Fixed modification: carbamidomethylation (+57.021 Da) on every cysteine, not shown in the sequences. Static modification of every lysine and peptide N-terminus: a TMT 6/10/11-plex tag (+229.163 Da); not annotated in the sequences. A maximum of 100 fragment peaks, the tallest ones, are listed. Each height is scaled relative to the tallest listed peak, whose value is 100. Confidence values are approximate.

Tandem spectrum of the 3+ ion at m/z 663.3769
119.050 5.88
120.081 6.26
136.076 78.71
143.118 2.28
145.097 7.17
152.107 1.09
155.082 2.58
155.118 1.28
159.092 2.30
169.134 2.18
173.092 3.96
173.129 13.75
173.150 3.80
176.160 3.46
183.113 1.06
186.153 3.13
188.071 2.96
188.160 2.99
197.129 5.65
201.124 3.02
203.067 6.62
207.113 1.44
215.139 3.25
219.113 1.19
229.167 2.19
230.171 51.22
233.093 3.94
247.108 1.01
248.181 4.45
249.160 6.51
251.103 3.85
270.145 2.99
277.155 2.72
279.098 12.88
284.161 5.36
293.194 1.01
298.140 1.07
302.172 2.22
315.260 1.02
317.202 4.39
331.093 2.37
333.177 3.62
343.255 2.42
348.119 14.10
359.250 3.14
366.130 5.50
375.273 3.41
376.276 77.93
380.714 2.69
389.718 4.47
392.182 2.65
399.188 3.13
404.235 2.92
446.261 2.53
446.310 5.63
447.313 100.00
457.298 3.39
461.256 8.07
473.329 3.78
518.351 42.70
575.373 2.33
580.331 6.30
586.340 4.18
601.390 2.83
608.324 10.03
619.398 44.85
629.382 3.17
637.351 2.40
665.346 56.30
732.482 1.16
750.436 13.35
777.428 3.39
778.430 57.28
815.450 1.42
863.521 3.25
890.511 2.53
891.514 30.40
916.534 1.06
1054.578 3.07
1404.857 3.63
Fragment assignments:
376.28,y1 +K
447.31,y2 +A
518.35,y3 +A
619.40,y4 +T
732.48,y5 +L
317.20,b1 +S
404.24,b2 +S
461.26,b3 +G
608.32,b4 +F
665.35,b5 +G
778.43,b6 +L
891.51,b7 +I
1054.58,b8 +Y
359.25,y1-NH3
601.39,y4-H2O
916.53,y7-H2O
580.33,a4
637.35,a5
750.44,a6
863.52,a7
145.10,internal TA-CO
155.08,internal TA-H2O
173.09,internal TA
173.13,internal SL-CO
183.11,internal SL-H2O
197.13,internal LT-H2O
201.12,internal SL
203.07,internal DS
215.14,internal LT
249.16,internal IY-CO
251.10,internal YD-CO
277.16,internal IY
279.10,internal YD
284.16,internal SLT-H2O
302.17,internal SLT
348.12,internal YDS-H2O
366.13,internal YDS
392.18,internal IYD
120.08,imm F
136.08,imm Y
230.17,intact tag
Sequence: SSGFGLIYDSLTAAK
Confidence: 0.99
Modifications: only the fixed ones
Error: +2.9 ppm
Bond coverage: 13 of 14
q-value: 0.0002
Measured neutral mass: 1987.109 Da
Stretches of unproven order: D9-S10

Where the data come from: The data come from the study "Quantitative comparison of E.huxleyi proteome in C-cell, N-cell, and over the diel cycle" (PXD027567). Organism(s): Emiliania huxleyi. Proteolysis: trypsin. Mass spectrometer Q Exactive HF, fragmentation HCD.